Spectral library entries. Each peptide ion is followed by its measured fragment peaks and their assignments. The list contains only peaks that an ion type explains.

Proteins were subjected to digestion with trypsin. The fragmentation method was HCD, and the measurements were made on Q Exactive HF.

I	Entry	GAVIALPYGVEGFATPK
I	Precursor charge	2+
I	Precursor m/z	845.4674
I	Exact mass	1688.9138
1165.591|100 [y11]
412.256|82 [b5]
228.134|56 [b3]
384.260|36 [a5]
341.218|24 [b4]
136.076|18 [immonium Y]
244.166|15 [y2]
313.223|13 [a4]
1278.677|12 [y12]
1349.714|12 [y13]
497.345|12 [a6]
185.129|11 [int(IA)]
525.341|11 [b6]
905.479|11 [y9]
284.197|9 [int(AVI)]
620.341|9 [y6]
147.113|9 [y1]
120.081|9 [immonium F]
417.213|9 [int(PYGV)]
1147.582|9 [y11-H2O]
200.140|8 [a3]
185.165|6 [int(VI-CO)]
749.382|6 [y7]
129.102|6 [y1-H2O]
546.256|6 [int(PYGVE)]
233.128|6 [int(PY-CO)]
318.144|5 [int(PYG)]
1148.571|5 [y11-NH3]
171.113|4 [int(AV)]
583.297|4 [y11 2+]
157.134|4 [int(IA-CO)]
355.234|4 [int(AVIA)]
143.118|4 [int(AV-CO)]
1068.540|4 [y10]
213.160|3 [int(VI)]
345.214|3 [y3]
261.124|2 [int(PY)]
ID confidence: almost certain, 99%

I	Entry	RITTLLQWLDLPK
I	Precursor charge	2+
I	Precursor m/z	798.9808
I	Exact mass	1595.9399
244.166|100 [y2]
1240.706|53 [b10]
159.092|33 [immonium W]
129.102|31 [y1-H2O]
147.113|29 [y1]
1353.792|24 [b11]
826.516|23 [b7]
357.249|22 [y3]
226.155|21 [y2-H2O]
130.086|13 [y1-NH3]
201.123|11 [int(LD-CO)]
698.457|11 [b6]
227.176|10 [int(LL)]
183.150|9 [int(LP-CO)]
585.368|9 [b5]
199.180|8 [int(LL-CO)]
1012.595|7 [b8]
101.071|7 [immonium Q]
211.144|6 [int(LP)]
229.119|6 [int(LD)]
215.139|6 [int(IT)]
415.197|6 [int(WLD)]
242.150|6 [int(LQ)]
472.278|5 [y4]
1125.679|5 [b9]
1223.677|4 [b10-NH3]
543.255|4 [int(QWLD)]
790.470|2 [prec-NH3 2+]
ID confidence: almost certain, 99%

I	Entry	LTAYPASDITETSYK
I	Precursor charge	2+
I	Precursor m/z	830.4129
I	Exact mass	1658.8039
268.166|100 [b3-H2O]
1211.580|65 [y11]
197.128|47 [b2-H2O]
136.076|34 [immonium Y]
421.245|21 [a4]
286.176|19 [b3]
215.139|18 [b2]
169.097|16 [int(PA)]
207.112|14 [int(AY-CO)]
141.102|13 [int(PA-CO)]
1043.493|12 [y9]
728.345|12 [y6]
1114.523|11 [y10]
606.293|10 [y11 2+]
187.144|10 [a2]
371.156|8 [int(PASD)]
147.113|7 [y1]
129.102|7 [y1-H2O]
841.428|6 [y7]
336.155|6 [int(TAY)]
1374.641|4 [y12]
173.093|3 [int(TA)]
956.451|3 [y8]
235.107|3 [int(AY)]
498.257|3 [y4]
1193.566|3 [y11-H2O]
256.129|3 [int(PAS)]
449.240|3 [b4]
261.123|2 [int(YP)]
155.081|2 [int(TA-H2O)]
ID confidence: almost certain, 99%